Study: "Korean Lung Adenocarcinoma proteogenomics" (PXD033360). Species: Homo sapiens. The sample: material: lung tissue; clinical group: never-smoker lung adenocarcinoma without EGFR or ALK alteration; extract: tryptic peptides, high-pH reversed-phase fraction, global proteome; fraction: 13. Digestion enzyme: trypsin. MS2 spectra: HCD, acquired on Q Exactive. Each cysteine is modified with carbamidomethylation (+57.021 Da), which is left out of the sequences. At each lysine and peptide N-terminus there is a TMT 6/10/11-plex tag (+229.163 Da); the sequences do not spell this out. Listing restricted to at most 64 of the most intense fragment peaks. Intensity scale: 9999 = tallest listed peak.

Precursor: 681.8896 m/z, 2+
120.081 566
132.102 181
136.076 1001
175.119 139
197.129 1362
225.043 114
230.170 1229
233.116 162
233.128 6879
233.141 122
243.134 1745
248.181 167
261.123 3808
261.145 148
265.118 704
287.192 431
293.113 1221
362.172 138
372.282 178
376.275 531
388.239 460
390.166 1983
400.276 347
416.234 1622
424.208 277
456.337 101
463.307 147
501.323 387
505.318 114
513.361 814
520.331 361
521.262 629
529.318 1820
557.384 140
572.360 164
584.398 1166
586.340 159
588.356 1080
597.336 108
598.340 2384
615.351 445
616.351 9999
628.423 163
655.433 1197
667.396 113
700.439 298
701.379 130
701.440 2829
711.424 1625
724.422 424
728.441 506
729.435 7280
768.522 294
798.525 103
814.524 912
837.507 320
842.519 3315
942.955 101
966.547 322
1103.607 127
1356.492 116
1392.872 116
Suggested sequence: GELSIIPYEI
Chance of being right: 99%
Modified residues: only the fixed ones; Elemental formula: C61[13C]4H104N11[15N]O19; Monoisotopic mass: 1361.7645 Da; Share of listed intensity explained: 82%; Bonds covered: 9 of 9; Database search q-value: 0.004; From protein: Lysine--tRNA ligase (KARS1, Q15046); Order taken from the database: none
Peak identities: 616.35: b4 | 729.44: b5 | 233.13: internal PY-CO | 261.12: internal PY | 842.52: b6 | 701.44: a5 | 598.34: b4-H2O | 390.17: internal PYE | 529.32: b3 | 243.13: y2-H2O | 711.42: b5-H2O | 416.23: b2 | 230.17: cleaved tag | 293.11: internal YE | 588.36: a4 | 136.08: imm(Y) | 814.52: a6 | 265.12: internal YE-CO | 521.26: y4 | 388.24: a2 | 287.19: b1 | 501.32: a3 | 424.21: y3 | 132.10: y1 | 261.15: y2